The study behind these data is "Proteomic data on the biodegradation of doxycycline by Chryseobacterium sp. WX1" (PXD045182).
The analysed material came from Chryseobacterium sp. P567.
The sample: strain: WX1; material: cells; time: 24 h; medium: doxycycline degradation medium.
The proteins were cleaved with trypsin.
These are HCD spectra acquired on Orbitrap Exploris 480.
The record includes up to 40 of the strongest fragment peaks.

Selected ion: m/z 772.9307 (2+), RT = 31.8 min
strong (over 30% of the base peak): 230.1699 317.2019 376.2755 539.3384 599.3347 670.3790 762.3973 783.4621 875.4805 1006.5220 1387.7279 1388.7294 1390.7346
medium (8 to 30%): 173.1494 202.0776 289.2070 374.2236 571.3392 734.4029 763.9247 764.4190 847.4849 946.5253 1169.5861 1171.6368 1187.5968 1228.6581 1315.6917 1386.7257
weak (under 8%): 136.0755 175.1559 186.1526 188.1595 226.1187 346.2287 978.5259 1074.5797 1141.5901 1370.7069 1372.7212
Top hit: [TMT6plex]-SGPQYLMYK[TMT6plex], 99%
Elemental formula: C66[13C]8H115N13[15N]2O18S; Theoretical neutral mass: 1543.8474 Da; Precursor mass error: -0.4 ppm; Intensity explained: 73%; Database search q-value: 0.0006
Annotation: 136.0755 immonium Y, 226.1187 internal PQ, 230.1699 cleaved tag, 289.2070 a1+, 317.2019 b1+, 346.2287 a2+, 374.2236 b2+, 376.2755 y1+, 539.3384 y2+, 571.3392 a4+, 599.3347 b4+, 670.3790 y3+, 734.4029 a5+, 762.3973 b5+, 763.9247 p-H2O++, 764.4190 p-NH3++, 783.4621 y4+, 847.4849 a6+, 875.4805 b6+, 946.5253 y5+, 978.5259 a7+, 1006.5220 b7+, 1074.5797 y6+, 1141.5901 a8+, 1169.5861 b8+, 1171.6368 y7+, 1228.6581 y8+